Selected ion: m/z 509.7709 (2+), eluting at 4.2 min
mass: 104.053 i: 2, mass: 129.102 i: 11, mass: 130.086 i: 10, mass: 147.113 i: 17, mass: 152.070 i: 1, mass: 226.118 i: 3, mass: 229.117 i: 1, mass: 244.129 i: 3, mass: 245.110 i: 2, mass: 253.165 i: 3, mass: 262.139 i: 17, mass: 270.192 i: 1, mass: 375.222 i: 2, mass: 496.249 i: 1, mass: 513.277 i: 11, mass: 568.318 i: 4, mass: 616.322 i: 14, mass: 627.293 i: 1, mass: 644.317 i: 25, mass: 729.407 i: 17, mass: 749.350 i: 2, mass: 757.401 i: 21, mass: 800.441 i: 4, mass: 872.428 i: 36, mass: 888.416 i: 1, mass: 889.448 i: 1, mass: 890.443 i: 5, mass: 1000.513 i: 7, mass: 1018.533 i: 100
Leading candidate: LRENMLDK (99%)
Chemical formula: C42H75N13O14S
Precursor mass error: -0.5 ppm
Explained intensity: 92%
Bonds covered: 5 of 7
Order taken from the database: L1-R2, E3-N4
Ions assigned:
imm. M: 104.053
y1-18: 129.102
y1-17: 130.086
y1: 147.113
internal LD: 229.117
y2-18: 244.129
y2-17: 245.110
b2-17: 253.165
y2: 262.139
b2: 270.192
y3: 375.222
b4-17: 496.249
b4: 513.277
a5: 616.322
b5-17: 627.293
b5: 644.317
a6: 729.407
y6: 749.350
b6: 757.401
b7: 872.428
y7-17: 888.416
p: 1018.533

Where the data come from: Protein cleavage by trypsin. What were the spectra measured on? Orbitrap Fusion Lumos.